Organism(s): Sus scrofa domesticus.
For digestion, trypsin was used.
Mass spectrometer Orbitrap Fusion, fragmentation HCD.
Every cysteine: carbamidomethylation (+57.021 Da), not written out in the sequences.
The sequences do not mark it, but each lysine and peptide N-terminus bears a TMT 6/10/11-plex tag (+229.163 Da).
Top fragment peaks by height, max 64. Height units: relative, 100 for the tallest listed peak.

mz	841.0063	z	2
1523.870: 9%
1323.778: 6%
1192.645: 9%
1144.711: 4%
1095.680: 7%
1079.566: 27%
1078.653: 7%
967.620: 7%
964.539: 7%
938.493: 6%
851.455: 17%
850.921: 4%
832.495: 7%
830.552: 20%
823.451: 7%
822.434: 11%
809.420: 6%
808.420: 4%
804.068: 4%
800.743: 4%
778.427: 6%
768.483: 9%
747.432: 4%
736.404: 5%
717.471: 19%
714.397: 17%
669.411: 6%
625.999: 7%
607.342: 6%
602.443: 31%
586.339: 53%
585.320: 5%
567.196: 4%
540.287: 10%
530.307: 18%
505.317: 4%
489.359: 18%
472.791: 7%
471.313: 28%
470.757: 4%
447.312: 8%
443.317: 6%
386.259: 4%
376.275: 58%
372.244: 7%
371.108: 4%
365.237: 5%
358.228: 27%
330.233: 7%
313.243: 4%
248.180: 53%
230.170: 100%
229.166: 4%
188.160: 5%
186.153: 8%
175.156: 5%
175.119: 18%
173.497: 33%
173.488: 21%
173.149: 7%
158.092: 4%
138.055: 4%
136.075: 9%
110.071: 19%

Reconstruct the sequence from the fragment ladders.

For the precursor at m/z 841.0063 in charge state 2+, the neutral mass is 1679.998 Da.

The y series is read from the C-terminus and starts from water plus a proton (19.018):
y1 376.275: +357.257 = K(+229.16)
y2 489.359: +113.084 = L/I
y3 602.443: +113.084 = L/I
y4 717.471: +115.028 = D
y5 830.552: +113.081 = L/I
y6 967.620: +137.068 = H
y7 1095.680: +128.060 = Q
y9 1323.778: +228.098 = a gap (could be D + L/I, or E + V, or M + P, or N + N, in either order)
Remainder from the last y ion to MH+: 357.23 = Q with the terminal +229.16

The b ladder begins at 1.007 (a proton) and is read from the N-terminus:
b1 358.228: +357.221 = Q with the terminal +229.16
b2 471.313: +113.085 = L/I
b3 586.339: +115.026 = D
b4 714.397: +128.058 = Q
b5 851.455: +137.058 = H
b6 964.539: +113.084 = L/I
b7 1079.566: +115.027 = D
b8 1192.645: +113.079 = L/I
Between the last b ion and the whole peptide (MH+ - H2O): 470.35 = a gap (could be K(+229.16) + L/I, in either order)

It matches QLDQHLDLLK, which is 1679.998 Da by calculation. Note that the steps do not separate L from I.

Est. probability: 99%
What each peak is: Imm-H at 110.07, intact tag at 230.17, a1 at 330.23, b1 at 358.23, y1 at 376.28, a2 at 443.32, b2 at 471.31, y2 at 489.36, b7^2+ at 540.29, b3 at 586.34, y3 at 602.44, b4 at 714.40, y4 at 717.47, y5 at 830.55, precursor-NH3^2+ at 832.50, b5 at 851.46, b6 at 964.54, y6 at 967.62, y7-NH3 at 1078.65, b7 at 1079.57, y7 at 1095.68, b8 at 1192.65, y9 at 1323.78